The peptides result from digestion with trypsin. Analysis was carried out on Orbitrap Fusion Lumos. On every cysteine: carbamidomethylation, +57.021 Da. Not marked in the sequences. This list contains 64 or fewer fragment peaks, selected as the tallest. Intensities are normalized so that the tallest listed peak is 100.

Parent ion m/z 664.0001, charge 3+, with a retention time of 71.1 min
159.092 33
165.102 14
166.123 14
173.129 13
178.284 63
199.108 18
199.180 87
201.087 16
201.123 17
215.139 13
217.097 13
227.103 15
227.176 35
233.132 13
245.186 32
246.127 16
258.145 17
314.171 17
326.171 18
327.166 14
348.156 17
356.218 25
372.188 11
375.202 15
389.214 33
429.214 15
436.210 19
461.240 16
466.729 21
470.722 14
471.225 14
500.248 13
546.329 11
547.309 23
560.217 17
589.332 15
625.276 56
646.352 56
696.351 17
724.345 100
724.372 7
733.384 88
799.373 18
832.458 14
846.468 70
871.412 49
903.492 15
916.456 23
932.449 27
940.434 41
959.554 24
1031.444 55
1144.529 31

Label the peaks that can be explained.
int(LS-CO) (173.129), int(IL-CO) (199.180), int(LS) (201.123), int(IL) (227.176), y2-NH3 (258.145), y3-NH3 (372.188), y3 (389.214), b8 2+ (436.210), y5 (589.332), b6 (625.276), y6 (646.352), a7 (696.351), b7 (724.345), y7 (733.384), y8 (846.468), b8 (871.412), y9 (959.554), b9 (1031.444), b10 (1144.529)

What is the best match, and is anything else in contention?
* HADLMGVFCILSGSLNQK (firm)

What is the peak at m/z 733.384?
m/z 733.384 is labelled y7, which refers to the last 7 residues (SGSLNQK), charge 1+.